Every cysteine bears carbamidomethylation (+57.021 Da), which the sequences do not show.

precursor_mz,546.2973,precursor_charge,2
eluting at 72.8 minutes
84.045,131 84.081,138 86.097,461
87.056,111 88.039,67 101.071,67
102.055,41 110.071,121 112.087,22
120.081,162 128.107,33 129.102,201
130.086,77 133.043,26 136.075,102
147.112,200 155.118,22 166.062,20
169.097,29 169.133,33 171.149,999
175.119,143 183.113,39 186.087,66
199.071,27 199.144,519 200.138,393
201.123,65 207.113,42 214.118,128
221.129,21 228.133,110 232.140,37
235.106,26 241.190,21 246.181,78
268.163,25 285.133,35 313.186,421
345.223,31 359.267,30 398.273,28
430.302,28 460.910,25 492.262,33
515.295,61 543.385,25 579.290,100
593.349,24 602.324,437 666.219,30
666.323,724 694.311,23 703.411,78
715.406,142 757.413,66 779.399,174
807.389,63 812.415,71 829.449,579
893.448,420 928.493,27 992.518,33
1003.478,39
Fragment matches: 86.10 is imm L/I, 87.06 is imm N, 112.09 is imm R-17, 171.15 is a2, 175.12 is y1, 183.11 is internal-IS-18, 199.14 is b2, 200.14 is internal-NI-28, 201.12 is internal-IS, 214.12 is internal-VN, 228.13 is internal-NI, 232.14 is y2, 313.19 is b3, 345.22 is y3, 492.26 is y4, 515.30 is y5-64, 579.29 is y5, 602.32 is y6-64, 666.32 is y6, 715.41 is y7-64, 779.40 is y7, 829.45 is y8-64, 893.45 is y8, 992.52 is y9
Peptide matches:
* VVNISSM(ox)LGR 99%
Modified residues: oxidation on M7 | Precursor error: -0.4 ppm | Share of listed intensity explained: 72% | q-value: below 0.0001 | Precursor neutral mass: 1090.580 Da | Residues whose order the peaks leave open: none

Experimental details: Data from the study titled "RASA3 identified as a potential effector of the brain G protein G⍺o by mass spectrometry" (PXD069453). Source organism: Mus musculus. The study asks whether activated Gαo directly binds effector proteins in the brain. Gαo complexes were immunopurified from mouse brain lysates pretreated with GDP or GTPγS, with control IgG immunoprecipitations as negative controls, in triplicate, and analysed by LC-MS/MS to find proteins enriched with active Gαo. Whole brain lysate pretreated with GDP or GTPγS; anti-Gαo or control IgG crosslinked-bead IP; short SDS-PAGE gel plug, in-gel trypsin digestion; nanoACQUITY UPLC C18, Q Exactive Plus DDA HCD. Conditions of this sample: material: whole brain lysate immunoprecipitate; treatment: control IgG IP; extract: gel plug in-gel tryptic digest. The digestion used trypsin. Instrument: Q Exactive Plus.